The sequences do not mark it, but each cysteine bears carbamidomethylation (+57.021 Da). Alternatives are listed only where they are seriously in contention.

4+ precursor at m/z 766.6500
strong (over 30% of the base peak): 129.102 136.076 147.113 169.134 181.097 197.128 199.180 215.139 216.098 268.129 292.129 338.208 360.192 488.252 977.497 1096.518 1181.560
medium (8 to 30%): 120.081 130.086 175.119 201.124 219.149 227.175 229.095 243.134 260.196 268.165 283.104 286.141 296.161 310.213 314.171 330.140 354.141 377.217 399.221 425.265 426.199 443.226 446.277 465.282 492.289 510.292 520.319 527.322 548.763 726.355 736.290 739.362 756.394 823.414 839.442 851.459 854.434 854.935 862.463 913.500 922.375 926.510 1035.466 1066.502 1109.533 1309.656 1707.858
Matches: {"ELALTNNIPVYQPTSLKPEENHEWIK": "90%"}
Theoretical neutral mass: 3062.5713 Da
Intensity explained: 48%
Source protein: Methionyl-tRNA formyltransferase (fmt, B4F1L6)
Species: Proteus mirabilis
Precursor neutral mass: 3062.571 Da
Residues whose order the peaks leave open: E1-L2, L4-N7, I8-Q12, P13-L16, P18-E23
Peak labels: 147.113 -> y1+ +K | 260.196 -> y2+ +I | 446.277 -> y3+ +W | 1181.560 -> y9+ | 1309.656 -> y10+ +K | 1707.858 -> y14+ | 854.434 -> y14++ | 243.134 -> b2+ +EL | 314.171 -> b3+ +A | 756.394 -> b7+ | 129.102 -> y1-H2O+ | 130.086 -> y1-NH3+ | 1066.502 -> y8-H2O+ | 296.161 -> b3-H2O+ | 510.292 -> b5-H2O+ | 739.362 -> b7-NH3+ | 851.459 -> b8-H2O+ | 215.139 -> a2+ | 268.129 -> internal PTS-H2O | 286.141 -> internal PTS | 310.213 -> internal IPV | 330.140 -> internal TNN | 360.192 -> internal PVY | 399.221 -> internal PTSL | 443.226 -> internal LTNN | 488.252 -> internal PVYQ | 527.322 -> internal PTSLK | 736.290 -> internal PEENHE | 136.076 -> imm Y | 854.935 -> y14++ isotope

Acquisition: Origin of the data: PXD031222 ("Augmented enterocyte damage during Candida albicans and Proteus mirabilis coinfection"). The study's record names Candida albicans and Proteus mirabilis HI4320. The sample was digested using trypsin. Data were collected on Q Exactive HF.